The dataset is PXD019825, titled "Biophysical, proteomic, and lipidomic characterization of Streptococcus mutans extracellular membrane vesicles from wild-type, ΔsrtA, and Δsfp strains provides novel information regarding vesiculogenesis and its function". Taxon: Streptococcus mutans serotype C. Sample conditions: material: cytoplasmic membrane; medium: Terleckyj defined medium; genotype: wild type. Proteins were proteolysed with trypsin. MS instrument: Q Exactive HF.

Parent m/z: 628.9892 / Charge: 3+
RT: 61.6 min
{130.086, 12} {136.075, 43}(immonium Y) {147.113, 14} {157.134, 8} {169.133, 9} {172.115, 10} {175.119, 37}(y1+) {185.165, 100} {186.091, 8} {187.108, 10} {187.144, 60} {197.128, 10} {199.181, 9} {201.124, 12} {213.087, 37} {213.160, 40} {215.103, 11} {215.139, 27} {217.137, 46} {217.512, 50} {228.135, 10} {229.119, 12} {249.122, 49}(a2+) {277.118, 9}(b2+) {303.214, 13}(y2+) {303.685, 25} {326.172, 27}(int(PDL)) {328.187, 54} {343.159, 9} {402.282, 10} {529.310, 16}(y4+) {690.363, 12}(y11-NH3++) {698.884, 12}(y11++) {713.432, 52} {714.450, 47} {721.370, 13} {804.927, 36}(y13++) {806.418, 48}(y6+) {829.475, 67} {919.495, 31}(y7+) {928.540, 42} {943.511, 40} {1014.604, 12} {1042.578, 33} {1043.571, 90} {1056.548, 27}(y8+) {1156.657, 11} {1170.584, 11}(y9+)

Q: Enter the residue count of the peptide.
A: 15 residues in total.

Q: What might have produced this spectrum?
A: FEPDLLNHINYPEKR
ID confidence: almost certain, 99%

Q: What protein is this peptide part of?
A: Riboflavin biosynthesis protein (IGS65_002560, A0AAX1K3T6), residues 66 to 80.

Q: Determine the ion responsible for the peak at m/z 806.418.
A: mz=806.418; ion=y6+; description=the last 6 residues (NYPEKR), charge 1+